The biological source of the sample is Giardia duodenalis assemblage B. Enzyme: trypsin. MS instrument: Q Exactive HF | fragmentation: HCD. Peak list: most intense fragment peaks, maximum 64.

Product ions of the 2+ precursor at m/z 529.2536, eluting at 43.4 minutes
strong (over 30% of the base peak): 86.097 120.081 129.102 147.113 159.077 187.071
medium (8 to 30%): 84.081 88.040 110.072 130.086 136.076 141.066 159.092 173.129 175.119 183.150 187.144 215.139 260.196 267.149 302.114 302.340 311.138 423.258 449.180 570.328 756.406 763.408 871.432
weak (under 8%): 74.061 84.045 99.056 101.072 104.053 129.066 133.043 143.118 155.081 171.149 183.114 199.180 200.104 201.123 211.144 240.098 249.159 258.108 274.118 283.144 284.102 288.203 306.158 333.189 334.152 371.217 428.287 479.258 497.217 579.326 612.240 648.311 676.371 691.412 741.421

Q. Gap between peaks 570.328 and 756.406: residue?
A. Taking the difference yields 186.078, in agreement with tryptophan (W), residue mass 186.079.

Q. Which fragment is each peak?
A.
147.113  y1 +K
260.196  y2 +I
423.258  y3 +Y
570.328  y4 +F
756.406  y5 +W
871.432  y6 +D
187.071  b2 +DA
129.102  y1-18
130.086  y1-17
88.040  a1
159.077  a2
274.118  internal DW-28
283.144  internal FY-28
302.114  internal DW
306.158  internal WF-28
311.138  internal FY
334.152  internal WF
449.180  internal DWF
497.217  internal WFY
612.240  internal DWFY
84.081  imm K-17
86.097  imm L/I
120.081  imm F
136.076  imm Y
159.092  imm W

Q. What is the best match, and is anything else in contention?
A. DADWFYIK 99%

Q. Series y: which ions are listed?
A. y1, y2, y3, y4, y5 and y6.